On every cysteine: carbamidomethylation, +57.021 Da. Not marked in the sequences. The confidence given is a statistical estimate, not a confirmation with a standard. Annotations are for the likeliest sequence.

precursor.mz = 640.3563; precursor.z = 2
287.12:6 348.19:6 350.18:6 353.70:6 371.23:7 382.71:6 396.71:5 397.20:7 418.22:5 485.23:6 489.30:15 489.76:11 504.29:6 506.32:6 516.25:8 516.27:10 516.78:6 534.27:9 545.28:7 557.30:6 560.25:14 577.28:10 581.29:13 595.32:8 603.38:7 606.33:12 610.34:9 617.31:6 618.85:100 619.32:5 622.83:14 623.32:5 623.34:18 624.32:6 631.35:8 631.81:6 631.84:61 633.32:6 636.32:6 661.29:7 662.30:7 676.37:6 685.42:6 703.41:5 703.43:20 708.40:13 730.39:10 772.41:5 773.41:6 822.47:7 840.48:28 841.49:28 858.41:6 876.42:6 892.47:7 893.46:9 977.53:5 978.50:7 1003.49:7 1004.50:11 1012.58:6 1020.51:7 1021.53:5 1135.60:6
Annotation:
m/z 489.30: y4
m/z 703.43: y6 +TL
m/z 840.48: y7 +H
m/z 577.28: b5
m/z 1020.51: b9
m/z 371.23: y3-NH3
m/z 685.42: y6-H2O
m/z 822.47: y7-H2O
m/z 560.25: b5-NH3
m/z 661.29: b6-NH3
m/z 1003.49: b9-NH3
m/z 631.35: p-H2O(2+)
m/z 631.84: p-NH3(2+)
m/z 841.49: y7 M+1
Sequences that fit:
#1 GPNK(carb)HTLTQIK [medium]
#2 (carb)-GPNKHTLTQIK [very low]
The peaks do not settle the modification site.
Measured neutral mass: 1278.698 Da

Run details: The sample: organism: Macaca fascicularis; material: sperm. Digestion enzyme: trypsin. The instrument used was timsTOF Pro.